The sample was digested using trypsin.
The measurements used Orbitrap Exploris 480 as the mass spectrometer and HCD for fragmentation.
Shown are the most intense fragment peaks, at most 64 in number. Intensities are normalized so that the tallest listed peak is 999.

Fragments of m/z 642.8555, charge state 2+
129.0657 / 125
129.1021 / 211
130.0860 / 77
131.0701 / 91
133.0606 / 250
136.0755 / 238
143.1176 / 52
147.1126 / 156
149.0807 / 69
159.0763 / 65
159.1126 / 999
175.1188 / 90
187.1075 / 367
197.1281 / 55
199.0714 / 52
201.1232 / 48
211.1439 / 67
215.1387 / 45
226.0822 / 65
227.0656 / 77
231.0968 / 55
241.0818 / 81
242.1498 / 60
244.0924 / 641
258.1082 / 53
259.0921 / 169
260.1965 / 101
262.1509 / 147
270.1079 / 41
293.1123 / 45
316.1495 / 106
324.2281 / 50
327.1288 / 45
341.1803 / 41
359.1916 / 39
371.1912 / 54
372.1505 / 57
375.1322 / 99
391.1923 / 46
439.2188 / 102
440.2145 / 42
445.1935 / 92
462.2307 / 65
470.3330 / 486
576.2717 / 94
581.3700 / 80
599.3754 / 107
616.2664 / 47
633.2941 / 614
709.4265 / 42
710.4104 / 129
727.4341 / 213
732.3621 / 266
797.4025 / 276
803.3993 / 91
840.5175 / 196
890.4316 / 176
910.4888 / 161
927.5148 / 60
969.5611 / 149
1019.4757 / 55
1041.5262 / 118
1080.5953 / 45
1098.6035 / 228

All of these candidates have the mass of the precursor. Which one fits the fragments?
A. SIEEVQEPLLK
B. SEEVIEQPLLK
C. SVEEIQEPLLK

C fits best. Matched ions (b and y): 6 for A, 6 for B and 11 for C.

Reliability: confident, 99%
Ions assigned:
- y1-H2O, 129.10
- y1-NH3, 130.09
- y1, 147.11
- a2, 159.11
- b2, 187.11
- y2, 260.20
- b3, 316.15
- int(PLL), 324.23
- int(EIQ), 371.19
- b4, 445.19
- y4, 470.33
- y5-H2O, 581.37
- y5, 599.38
- y6-H2O, 709.43
- y6-NH3, 710.41
- y6, 727.43
- y7, 840.52
- y8, 969.56
- y9-H2O, 1080.60
- y9, 1098.60